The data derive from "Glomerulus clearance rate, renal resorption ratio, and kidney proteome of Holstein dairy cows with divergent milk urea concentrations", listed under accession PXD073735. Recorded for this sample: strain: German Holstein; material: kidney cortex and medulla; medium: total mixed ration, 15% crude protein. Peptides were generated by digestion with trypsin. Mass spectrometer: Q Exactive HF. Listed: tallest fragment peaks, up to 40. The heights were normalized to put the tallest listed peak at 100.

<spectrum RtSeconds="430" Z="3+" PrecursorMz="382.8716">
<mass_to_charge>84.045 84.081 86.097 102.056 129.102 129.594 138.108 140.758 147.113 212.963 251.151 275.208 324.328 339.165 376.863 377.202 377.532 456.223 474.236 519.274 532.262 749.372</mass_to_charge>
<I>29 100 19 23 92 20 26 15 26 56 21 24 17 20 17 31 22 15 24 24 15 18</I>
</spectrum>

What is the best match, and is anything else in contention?
KAPTTEEDKK (prob. 0.99)

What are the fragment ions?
{"Imm-E-H2O": 84.045, "Imm-K-NH3": 84.081, "Imm-E": 102.056, "y1-H2O": 129.102, "y2-NH3++": 129.594, "y2++": 138.108, "y1": 147.113, "y2": 275.208, "p-H2O+++": 376.863, "p-NH3+++": 377.202, "y8++": 474.236, "y4": 519.274, "y6": 749.372}

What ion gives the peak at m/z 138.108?
m/z 138.108 represents y2++, namely the last 2 residues (KK), charge 2+.

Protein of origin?
Eukaryotic translation initiation factor 3 subunit C (EIF3C, Q3SYW6), residues 258 to 267 (not unique: other genes encoding it, 1).

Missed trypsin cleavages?
The count is 2, after K1 and K9.